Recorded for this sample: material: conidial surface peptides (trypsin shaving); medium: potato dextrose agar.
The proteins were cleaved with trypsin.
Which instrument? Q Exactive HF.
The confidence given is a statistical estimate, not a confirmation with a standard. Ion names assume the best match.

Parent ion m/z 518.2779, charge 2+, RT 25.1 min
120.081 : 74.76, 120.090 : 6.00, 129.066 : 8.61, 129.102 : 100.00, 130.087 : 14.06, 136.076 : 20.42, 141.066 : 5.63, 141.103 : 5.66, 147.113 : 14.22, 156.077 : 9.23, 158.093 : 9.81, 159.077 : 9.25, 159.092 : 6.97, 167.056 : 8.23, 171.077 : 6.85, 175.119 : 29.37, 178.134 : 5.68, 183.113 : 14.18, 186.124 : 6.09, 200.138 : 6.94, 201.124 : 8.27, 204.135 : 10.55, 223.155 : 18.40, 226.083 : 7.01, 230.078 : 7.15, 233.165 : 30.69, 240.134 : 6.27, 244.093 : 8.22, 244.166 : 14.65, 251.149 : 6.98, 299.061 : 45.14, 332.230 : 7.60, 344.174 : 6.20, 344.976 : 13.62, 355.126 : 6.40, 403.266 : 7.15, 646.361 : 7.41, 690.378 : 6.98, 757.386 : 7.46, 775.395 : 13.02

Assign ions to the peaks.
m/z 147.113: y_1 +K
m/z 204.135: y_2 +G
m/z 332.230: y_3 +K
m/z 403.266: y_4 +A
m/z 646.361: y_6 +NE
m/z 775.395: y_7 +E
m/z 129.102: y_1-18
m/z 130.087: y_1-17
m/z 186.124: y_2-18
m/z 757.386: y_7-18
m/z 233.165: a_2
m/z 120.081: imm F

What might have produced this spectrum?
FLENEAKGK, 99%

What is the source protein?
6-phosphogluconate dehydrogenase, decarboxylating (An11g02040, A0A505I8P5, Aspergillus niger), residues 62 to 70; number of other genes with the same peptide: 6.

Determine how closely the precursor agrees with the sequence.
The calculated value is m/z 518.2771, and the resulting error is +1.5 ppm.

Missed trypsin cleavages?
1 in total, after K7.

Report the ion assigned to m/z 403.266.
m/z 403.266 = y_4; the last 4 residues (AKGK), charge 1+.